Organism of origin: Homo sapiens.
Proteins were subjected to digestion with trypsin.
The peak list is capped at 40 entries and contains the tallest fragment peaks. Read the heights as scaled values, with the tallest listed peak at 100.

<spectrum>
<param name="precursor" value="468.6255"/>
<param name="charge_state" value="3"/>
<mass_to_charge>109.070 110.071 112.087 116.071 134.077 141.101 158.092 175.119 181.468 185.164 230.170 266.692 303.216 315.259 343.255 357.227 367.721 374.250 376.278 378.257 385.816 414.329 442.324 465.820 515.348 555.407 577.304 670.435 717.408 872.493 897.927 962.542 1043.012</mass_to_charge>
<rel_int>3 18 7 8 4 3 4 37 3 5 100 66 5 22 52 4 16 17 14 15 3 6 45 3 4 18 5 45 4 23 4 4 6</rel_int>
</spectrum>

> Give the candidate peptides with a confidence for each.
1. (tmt)-LVLDSDK(tmt)R (prob. 99%)

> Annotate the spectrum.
{"imm(R-NH3)": 112.087, "y1-NH3+": 158.092, "y1+": 175.119, "whole tag": 230.170, "y2++": 266.692, "a1+": 315.259, "b1+": 343.255, "y4++": 367.721, "a2+": 414.329, "b2+": 442.324, "y2-NH3+": 515.348, "b3+": 555.407, "b4+": 670.435, "y4-NH3+": 717.408, "b6+": 872.493, "y6+": 962.542}

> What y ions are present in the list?
y1, y2, y4 and y6.

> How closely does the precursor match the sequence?
The m/z calculates to 468.6256, so the error is -0.2 ppm.

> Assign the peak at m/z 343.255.
The signal at m/z 343.255 corresponds to b1+, namely the first residue (L), charge 1+.